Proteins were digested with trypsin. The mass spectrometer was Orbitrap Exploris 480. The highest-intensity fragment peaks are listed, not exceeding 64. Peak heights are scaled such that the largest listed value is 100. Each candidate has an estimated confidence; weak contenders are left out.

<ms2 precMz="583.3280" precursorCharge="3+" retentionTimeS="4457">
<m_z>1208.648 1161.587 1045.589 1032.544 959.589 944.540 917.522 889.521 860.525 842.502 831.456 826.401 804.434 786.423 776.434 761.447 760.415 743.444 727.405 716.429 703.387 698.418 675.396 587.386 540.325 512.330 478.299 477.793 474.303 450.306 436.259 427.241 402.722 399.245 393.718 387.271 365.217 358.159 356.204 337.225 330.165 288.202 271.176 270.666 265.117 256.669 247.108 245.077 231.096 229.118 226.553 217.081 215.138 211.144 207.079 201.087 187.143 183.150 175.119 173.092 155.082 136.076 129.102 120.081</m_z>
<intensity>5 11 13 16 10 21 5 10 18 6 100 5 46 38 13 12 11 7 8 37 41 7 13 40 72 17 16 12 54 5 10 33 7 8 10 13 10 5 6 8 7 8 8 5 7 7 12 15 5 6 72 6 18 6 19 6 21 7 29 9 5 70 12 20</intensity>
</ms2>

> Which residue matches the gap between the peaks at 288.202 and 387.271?
The distance between the peaks is 99.069, which fits the residue mass of valine (V), 99.068.

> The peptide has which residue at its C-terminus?
Arginine, R.

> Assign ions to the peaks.
175.119 -> y1 +R, 288.202 -> y2 +L, 387.271 -> y3 +V, 474.303 -> y4 +S, 587.386 -> y5 +L, 716.429 -> y6 +E, 831.456 -> y7 +D, 944.540 -> y8 +I, 1045.589 -> y9 +T, 1208.648 -> y10 +Y, 356.204 -> b3 +RAQ, 427.241 -> b4 +A, 540.325 -> b5 +I, 270.666 -> b5(2+), 703.387 -> b6 +Y, 804.434 -> b7 +T, 402.722 -> b7(2+), 917.522 -> b8 +I, 1032.544 -> b9 +D, 1161.587 -> b10 +E, 271.176 -> y2-NH3, 698.418 -> y6-H2O, 786.423 -> b7-H2O, 393.718 -> b7-H2O(2+), 399.245 -> a4, 512.330 -> a5, 675.396 -> a6, 889.521 -> a8, 187.143 -> int(TI-CO), 215.138 -> int(TI), 217.081 -> int(DE-CO), 229.118 -> int(ID), 245.077 -> int(DE), 247.108 -> int(YT-H2O), 265.117 -> int(YT), 330.165 -> int(TID), 358.159 -> int(IDE), 136.076 -> imm. Y

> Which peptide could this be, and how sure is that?
RAQAIYTIDELSVLR, near certain